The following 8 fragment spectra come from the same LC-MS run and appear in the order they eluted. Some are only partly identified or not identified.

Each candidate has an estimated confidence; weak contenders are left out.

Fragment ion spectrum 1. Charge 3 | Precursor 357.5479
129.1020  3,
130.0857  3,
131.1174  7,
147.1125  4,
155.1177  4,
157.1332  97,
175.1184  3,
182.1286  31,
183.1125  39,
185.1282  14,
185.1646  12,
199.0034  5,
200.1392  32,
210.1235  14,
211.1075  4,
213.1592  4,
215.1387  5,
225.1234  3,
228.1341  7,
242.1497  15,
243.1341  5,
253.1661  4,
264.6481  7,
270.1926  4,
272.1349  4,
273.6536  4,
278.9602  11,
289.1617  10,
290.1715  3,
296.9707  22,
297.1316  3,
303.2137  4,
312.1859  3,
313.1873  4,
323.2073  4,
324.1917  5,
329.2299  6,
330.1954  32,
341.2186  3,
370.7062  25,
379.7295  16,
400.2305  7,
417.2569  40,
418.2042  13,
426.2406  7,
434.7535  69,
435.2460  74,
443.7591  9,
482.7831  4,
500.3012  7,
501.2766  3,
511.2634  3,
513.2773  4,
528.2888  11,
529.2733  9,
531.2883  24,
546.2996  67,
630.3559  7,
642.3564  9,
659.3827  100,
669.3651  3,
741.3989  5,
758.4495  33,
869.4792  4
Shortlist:
1) ALQVLENRK: 0.99
Peak labels:
147.1125: y1
303.2137: y2
417.2569: y3
546.2996: y4
273.6536: y4²⁺
659.3827: y5
330.1954: y5²⁺
758.4495: y6
379.7295: y6²⁺
443.7591: y7²⁺
500.3012: y8²⁺
185.1282: b2
313.1873: b3
129.1020: y1-H2O
130.0857: y1-NH3
400.2305: y3-NH3
528.2888: y4-H2O
529.2733: y4-NH3
264.6481: y4-H2O²⁺
642.3564: y5-NH3
869.4792: y7-NH3
434.7535: y7-H2O²⁺
435.2460: y7-NH3²⁺
157.1332: a2
185.1646: internal VL-CO
200.1392: internal QV-CO
213.1592: internal VL
215.1387: internal LE-CO
225.1234: internal LE-H2O
228.1341: internal QV
242.1497: internal LQ
243.1341: internal LE
341.2186: internal LQV
513.2773: internal LENR

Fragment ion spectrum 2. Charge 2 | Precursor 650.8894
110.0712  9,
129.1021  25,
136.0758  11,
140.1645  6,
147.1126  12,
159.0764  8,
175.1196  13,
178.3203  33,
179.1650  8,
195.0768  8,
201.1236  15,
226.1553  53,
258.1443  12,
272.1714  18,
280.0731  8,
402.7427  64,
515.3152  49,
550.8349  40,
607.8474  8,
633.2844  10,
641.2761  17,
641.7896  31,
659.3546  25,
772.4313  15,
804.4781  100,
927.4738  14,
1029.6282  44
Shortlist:
1) SLAPKPPQPLPR: 0.90
Peak labels:
175.1196: y1
272.1714: y2
804.4781: y7
402.7427: y7²⁺
550.8349: y10²⁺
201.1236: b2
1029.6282: b10
515.3152: b10²⁺
226.1553: internal PK

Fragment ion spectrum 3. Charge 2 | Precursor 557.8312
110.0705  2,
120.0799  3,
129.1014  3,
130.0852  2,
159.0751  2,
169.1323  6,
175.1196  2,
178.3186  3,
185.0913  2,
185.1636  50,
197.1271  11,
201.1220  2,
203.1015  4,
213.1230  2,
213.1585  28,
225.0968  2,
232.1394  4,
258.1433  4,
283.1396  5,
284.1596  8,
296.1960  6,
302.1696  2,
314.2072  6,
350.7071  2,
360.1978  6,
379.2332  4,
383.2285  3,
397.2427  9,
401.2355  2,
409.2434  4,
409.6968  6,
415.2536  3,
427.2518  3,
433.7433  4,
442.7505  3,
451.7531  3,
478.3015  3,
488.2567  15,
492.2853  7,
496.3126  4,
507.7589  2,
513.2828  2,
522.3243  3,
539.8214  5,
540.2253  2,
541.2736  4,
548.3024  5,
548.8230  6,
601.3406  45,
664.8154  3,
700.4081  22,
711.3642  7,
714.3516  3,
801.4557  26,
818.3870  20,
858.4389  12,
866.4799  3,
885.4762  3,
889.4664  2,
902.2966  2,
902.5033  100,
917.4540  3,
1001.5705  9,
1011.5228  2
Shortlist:
1) IVTTVLQQGR: 0.99
Peak labels:
175.1196: y1
232.1394: y2
360.1978: y3
488.2567: y4
601.3406: y5
700.4081: y6
350.7071: y6²⁺
801.4557: y7
401.2355: y7²⁺
902.5033: y8
451.7531: y8²⁺
1001.5705: y9
213.1585: b2
314.2072: b3
415.2536: b4
885.4762: y8-NH3
442.7505: y8-H2O²⁺
492.2853: y9-H2O²⁺
296.1960: b3-H2O
397.2427: b4-H2O
496.3126: b5-H2O
185.1636: a2
548.8230: p-H2O²⁺
185.0913: internal TT-H2O
201.1220: internal VT
203.1015: internal TT
284.1596: internal VTT-H2O
302.1696: internal VTT
Likely interfering peptide: TGVFYGGTSVK (2+, m/z 558.29): b2 159.0751, b3 258.1433, y6 548.3024, y7 711.3642, y8 858.4389

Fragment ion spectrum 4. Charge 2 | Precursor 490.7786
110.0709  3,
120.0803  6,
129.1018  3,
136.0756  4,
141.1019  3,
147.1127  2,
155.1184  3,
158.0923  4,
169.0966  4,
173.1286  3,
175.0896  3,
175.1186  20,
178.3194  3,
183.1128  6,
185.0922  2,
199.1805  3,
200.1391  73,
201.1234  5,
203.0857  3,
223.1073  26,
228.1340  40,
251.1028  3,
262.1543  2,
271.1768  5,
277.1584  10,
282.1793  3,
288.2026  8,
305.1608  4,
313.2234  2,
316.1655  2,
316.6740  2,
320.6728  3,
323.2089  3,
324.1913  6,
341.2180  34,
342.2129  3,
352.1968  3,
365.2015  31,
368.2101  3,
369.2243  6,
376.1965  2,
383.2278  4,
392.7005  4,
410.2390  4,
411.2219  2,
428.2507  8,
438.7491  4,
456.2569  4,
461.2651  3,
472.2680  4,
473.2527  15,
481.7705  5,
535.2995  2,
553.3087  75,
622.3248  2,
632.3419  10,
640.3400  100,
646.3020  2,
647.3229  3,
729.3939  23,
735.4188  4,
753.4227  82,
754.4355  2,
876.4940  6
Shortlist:
1) NLLSPSPPR: 0.99
Peak labels:
175.1186: y1
369.2243: y3
456.2569: y4
553.3087: y5
277.1584: y5²⁺
640.3400: y6
320.6728: y6²⁺
753.4227: y7
228.1340: b2
341.2180: b3
428.2507: b4
158.0923: y1-NH3
352.1968: y3-NH3
535.2995: y5-H2O
622.3248: y6-H2O
735.4188: y7-H2O
368.2101: y7-H2O²⁺
323.2089: b3-H2O
324.1913: b3-NH3
410.2390: b4-H2O
411.2219: b4-NH3
200.1391: a2
313.2234: a3
481.7705: p-H2O²⁺
173.1286: internal LS-CO
183.1128: internal LS-H2O
185.0922: internal SP
201.1234: internal LS

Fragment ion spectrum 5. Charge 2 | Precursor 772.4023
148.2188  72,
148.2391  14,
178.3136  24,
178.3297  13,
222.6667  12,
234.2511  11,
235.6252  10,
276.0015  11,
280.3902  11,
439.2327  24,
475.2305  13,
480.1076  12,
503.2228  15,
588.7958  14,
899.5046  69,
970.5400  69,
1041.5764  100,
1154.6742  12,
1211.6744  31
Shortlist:
1) GGAM[Oxidation]GLAAGGAGAVALQR: 0.90
Peak labels:
899.5046: y10
970.5400: y11
1041.5764: y12
1154.6742: y13
1211.6744: y14
503.2228: b6
475.2305: a6

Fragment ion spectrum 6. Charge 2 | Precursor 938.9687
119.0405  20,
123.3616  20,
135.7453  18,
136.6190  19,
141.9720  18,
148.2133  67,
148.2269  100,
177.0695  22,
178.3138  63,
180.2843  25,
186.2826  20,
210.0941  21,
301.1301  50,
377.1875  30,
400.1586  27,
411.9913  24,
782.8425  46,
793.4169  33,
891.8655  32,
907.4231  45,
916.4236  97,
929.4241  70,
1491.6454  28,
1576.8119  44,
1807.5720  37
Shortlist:
1) YHWENQIIALGGANYK: 0.60
2) something unlisted: 0.40
Peak labels:
793.4169: y8
1576.8119: y14
301.1301: b2

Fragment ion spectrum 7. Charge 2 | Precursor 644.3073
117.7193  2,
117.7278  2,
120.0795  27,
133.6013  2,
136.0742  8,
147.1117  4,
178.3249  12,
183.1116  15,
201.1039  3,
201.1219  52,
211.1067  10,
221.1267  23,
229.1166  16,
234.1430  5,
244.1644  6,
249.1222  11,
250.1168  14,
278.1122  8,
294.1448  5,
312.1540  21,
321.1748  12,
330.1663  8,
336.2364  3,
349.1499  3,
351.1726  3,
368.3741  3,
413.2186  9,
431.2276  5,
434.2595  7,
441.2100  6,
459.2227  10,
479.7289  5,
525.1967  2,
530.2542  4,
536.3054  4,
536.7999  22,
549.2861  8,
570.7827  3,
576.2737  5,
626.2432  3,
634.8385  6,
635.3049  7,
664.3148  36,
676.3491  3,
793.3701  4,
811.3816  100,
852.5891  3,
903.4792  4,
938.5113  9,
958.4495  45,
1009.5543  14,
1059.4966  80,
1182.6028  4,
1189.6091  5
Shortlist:
1) EVTFFDDLSSK: 0.99
Peak labels:
147.1117: y1
234.1430: y2
321.1748: y3
434.2595: y4
549.2861: y5
664.3148: y6
811.3816: y7
958.4495: y8
479.7289: y8²⁺
1059.4966: y9
530.2542: y9²⁺
229.1166: b2
330.1663: b3
793.3701: y7-H2O
570.7827: y10-H2O²⁺
211.1067: b2-H2O
312.1540: b3-H2O
459.2227: b4-H2O
201.1219: a2
635.3049: p-H2O²⁺
221.1267: internal TF-CO
249.1222: internal TF
525.1967: internal FFDD
120.0795: immonium F

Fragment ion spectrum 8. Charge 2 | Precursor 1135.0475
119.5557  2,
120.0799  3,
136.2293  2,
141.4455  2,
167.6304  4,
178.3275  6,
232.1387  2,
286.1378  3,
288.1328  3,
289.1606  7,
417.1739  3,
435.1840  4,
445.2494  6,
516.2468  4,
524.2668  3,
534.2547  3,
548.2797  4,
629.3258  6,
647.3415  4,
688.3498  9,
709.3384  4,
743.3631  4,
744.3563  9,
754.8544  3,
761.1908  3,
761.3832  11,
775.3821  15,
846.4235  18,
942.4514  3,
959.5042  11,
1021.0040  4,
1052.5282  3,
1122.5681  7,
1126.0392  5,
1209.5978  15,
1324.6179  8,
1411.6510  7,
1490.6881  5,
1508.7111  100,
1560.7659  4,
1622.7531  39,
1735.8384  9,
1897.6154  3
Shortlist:
1) VEGTFLNPSDSYLASGWGVGGR: 0.99
Peak labels:
232.1387: y2
289.1606: y3
445.2494: y5
688.3498: y7
775.3821: y8
846.4235: y9
959.5042: y10
1122.5681: y11
1209.5978: y12
1324.6179: y13
1411.6510: y14
1508.7111: y15
754.8544: y15²⁺
1622.7531: y16
1735.8384: y17
1021.0040: y20²⁺
286.1378: b3
534.2547: b5
647.3415: b6
761.3832: b7
1490.6881: y15-H2O
516.2468: b5-H2O
629.3258: b6-H2O
743.3631: b7-H2O
744.3563: b7-NH3
1126.0392: p-H2O²⁺
435.1840: internal EGTF
120.0799: immonium F

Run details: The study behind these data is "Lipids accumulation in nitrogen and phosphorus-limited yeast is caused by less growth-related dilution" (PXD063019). The study's record names Yarrowia lipolytica and Rhodotorula toruloides. Sample conditions: strain: IFO0880; material: cells; method: label-free data-dependent acquisition, Orbitrap Fusion Lumos. Proteins were proteolysed with trypsin. Frag. method: HCD.